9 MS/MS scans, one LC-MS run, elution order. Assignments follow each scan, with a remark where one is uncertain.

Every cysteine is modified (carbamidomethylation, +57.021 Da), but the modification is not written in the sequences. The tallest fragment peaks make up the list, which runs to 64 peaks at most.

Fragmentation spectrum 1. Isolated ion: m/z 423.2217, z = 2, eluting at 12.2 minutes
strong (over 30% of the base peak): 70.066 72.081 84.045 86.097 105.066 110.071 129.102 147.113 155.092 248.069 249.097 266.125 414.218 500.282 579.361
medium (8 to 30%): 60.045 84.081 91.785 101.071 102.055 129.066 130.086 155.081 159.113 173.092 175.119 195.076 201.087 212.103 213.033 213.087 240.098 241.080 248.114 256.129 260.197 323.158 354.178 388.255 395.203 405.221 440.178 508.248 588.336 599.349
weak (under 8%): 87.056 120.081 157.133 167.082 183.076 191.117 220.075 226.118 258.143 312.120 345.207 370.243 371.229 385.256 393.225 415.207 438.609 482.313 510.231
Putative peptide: QEAEQLK [0.75]
Peak assignments: 84.05 -> immonium E-H2O; 84.08 -> immonium K-NH3; 86.10 -> immonium L/I; 101.07 -> a1; 102.06 -> immonium E; 129.10 -> y1-H2O; 130.09 -> y1-NH3; 147.11 -> y1; 240.10 -> b2-H2O; 241.08 -> b2-NH3; 260.20 -> y2; 312.12 -> b3-NH3; 370.24 -> y3-H2O; 371.23 -> y3-NH3; 388.26 -> y3; 414.22 -> p-H2O(2+); 440.18 -> b4-H2O; 588.34 -> y5

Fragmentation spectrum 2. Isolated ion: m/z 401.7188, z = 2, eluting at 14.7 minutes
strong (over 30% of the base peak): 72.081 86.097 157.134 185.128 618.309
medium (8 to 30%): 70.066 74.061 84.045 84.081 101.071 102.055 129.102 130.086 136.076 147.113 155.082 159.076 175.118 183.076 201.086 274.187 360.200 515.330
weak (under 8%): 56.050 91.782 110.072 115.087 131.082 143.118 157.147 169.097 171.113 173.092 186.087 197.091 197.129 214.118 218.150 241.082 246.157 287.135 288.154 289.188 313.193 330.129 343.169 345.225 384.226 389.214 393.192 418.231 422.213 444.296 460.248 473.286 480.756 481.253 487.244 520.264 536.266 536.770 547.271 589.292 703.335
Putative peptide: ALAEEAAK [0.99]
Modified residues: none
Bonds covered: 6 of 7
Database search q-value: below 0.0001
Protein: Laminin subunit gamma-1 (Lamc1, P02468)
Peak assignments: 84.05 -> immonium E-H2O; 84.08 -> immonium K-NH3; 86.10 -> immonium L/I; 102.06 -> immonium E; 129.10 -> y1-H2O; 130.09 -> y1-NH3; 147.11 -> y1; 157.13 -> a2; 173.09 -> internal-AE-CO; 183.08 -> internal-AE-H2O; 185.13 -> b2; 201.09 -> internal-AE; 218.15 -> y2; 289.19 -> y3; 330.13 -> internal-AEE; 418.23 -> y4; 547.27 -> y5; 618.31 -> y6

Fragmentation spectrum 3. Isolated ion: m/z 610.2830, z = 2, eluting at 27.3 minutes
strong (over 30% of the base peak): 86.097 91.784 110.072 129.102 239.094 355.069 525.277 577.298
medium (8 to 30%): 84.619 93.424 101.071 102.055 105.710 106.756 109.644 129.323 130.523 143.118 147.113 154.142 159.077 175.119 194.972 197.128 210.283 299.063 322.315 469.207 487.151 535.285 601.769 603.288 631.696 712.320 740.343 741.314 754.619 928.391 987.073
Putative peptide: KYDYDSSSVR [0.75]
Peak assignments: 175.12 -> y1; 535.29 -> y5; 601.77 -> p-NH3(2+); 928.39 -> y8

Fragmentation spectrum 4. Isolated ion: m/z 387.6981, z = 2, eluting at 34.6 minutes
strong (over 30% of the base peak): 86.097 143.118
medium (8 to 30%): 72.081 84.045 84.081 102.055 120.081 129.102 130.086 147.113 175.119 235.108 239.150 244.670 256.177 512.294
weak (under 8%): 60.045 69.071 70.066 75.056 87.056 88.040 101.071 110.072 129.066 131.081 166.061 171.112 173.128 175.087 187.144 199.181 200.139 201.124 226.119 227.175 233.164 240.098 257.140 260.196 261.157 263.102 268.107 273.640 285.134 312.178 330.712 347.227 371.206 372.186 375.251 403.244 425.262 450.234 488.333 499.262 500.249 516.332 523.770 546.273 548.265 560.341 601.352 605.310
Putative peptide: unassigned

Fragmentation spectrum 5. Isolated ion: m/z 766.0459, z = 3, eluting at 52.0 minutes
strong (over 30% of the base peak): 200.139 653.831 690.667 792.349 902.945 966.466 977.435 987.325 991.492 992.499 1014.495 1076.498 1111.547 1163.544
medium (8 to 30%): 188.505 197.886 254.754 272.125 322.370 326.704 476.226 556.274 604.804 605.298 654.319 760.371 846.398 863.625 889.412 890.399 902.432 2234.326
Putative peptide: AKPPPGGEQEPPPPAPQDVEMK [0.90]
Modified residues: none
Bonds covered: 6 of 21
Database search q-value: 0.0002
Protein: 26S proteasome non-ATPase regulatory subunit 3 (Psmd3, P14685)
Peak assignments: 200.14 -> b2; 556.27 -> y10(2+); 604.80 -> y11(2+); 760.37 -> p-NH3(3+); 846.40 -> y7; 991.49 -> b10; 1014.50 -> y9; 1111.55 -> y10

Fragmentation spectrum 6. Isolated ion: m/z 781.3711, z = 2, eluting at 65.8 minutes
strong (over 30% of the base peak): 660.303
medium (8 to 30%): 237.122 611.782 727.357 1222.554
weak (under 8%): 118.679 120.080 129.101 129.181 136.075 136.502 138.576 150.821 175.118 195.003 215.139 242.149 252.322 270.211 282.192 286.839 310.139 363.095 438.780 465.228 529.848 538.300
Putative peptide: none found

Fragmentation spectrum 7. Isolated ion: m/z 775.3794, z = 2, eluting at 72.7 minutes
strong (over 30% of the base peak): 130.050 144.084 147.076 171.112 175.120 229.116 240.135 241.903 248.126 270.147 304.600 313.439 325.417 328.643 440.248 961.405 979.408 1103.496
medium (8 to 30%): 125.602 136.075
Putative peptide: no confident match

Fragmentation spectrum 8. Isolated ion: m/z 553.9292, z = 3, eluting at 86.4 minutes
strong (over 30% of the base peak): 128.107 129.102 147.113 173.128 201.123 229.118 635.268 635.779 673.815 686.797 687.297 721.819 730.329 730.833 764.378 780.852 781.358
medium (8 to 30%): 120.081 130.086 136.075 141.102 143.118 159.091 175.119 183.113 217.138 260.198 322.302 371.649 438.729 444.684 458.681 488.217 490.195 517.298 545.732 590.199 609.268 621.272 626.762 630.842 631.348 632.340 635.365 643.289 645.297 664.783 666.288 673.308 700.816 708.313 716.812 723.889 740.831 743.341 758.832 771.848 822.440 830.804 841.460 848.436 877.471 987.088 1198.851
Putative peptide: not identified

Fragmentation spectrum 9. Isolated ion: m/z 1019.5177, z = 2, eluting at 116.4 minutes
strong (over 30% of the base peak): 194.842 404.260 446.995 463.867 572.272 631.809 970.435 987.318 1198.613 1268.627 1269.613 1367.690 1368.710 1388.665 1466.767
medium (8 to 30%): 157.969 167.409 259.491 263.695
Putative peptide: DGVSAAAVVAEMASFLDTRK [0.60]
Peak assignments: 404.26 -> y3; 572.27 -> b7; 1268.63 -> y11; 1367.69 -> y12; 1388.67 -> b15-H2O; 1466.77 -> y13

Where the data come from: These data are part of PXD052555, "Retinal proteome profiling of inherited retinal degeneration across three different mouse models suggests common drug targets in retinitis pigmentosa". Sample: Mus musculus. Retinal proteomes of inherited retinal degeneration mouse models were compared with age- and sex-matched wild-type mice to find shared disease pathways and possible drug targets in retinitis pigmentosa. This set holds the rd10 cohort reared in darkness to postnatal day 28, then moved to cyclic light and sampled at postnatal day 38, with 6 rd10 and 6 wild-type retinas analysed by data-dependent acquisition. Sample conditions: material: retina; genotype: Pde6b rd10 homozygous; health: retinitis pigmentosa model; time: postnatal day 38; setting: dark rearing to postnatal day 28, then cyclic light rearing for 9 days; sex: female. The enzyme used for digestion was trypsin. For these measurements the instrument was Q Exactive and fragmentation was done by HCD.